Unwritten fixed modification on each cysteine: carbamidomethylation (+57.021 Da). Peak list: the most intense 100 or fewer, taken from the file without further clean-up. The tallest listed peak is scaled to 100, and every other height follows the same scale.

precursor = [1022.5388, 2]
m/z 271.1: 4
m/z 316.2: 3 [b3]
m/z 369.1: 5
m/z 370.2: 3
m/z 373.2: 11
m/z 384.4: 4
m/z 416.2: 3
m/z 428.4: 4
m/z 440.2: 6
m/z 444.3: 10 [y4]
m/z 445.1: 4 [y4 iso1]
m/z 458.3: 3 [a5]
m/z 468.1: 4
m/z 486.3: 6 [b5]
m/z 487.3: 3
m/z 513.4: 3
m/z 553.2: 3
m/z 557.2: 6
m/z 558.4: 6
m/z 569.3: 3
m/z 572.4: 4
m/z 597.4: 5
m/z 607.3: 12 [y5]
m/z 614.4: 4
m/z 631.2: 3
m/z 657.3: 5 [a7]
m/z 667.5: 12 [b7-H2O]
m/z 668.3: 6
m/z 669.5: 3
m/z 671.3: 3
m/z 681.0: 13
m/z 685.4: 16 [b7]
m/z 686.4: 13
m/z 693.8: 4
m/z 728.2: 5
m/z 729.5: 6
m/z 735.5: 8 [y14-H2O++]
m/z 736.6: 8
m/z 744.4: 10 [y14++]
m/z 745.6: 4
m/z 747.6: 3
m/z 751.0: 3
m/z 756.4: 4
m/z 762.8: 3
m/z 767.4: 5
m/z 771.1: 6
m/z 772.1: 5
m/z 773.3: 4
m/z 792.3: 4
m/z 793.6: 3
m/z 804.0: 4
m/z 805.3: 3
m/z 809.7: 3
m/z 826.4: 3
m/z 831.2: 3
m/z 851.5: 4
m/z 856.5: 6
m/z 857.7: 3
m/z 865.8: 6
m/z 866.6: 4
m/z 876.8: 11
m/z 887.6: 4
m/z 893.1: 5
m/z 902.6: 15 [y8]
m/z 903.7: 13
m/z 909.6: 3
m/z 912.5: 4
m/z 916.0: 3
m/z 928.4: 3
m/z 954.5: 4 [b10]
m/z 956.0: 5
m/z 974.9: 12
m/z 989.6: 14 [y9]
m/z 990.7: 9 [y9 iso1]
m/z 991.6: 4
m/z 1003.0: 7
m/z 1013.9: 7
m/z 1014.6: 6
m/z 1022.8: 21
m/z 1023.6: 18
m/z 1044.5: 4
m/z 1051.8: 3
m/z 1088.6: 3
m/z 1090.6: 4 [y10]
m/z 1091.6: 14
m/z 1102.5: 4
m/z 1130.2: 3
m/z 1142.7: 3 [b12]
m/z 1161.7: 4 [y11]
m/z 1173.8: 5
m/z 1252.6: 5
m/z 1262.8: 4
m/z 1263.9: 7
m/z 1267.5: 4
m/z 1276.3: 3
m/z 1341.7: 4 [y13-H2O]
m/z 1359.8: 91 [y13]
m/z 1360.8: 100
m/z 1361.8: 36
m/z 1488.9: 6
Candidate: IDSVAAQPTATSPVVYTRPA (confidence 98%)
Mods: none | Mass error: -0.3 ppm | Bond coverage: 10 of 19 | Neutral mass: 2043.063 Da | Cleavage: one end was not made by the enzyme

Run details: Sampled organism(s): Homo sapiens. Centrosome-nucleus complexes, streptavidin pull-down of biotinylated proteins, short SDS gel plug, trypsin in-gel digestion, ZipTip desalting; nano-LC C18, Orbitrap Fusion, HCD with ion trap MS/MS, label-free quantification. The proteins underwent trypsin digestion. The instrument in this experiment was Orbitrap Fusion; ions were fragmented by CID. Fragments were measured at unit resolution, so match them within 0.5 m/z.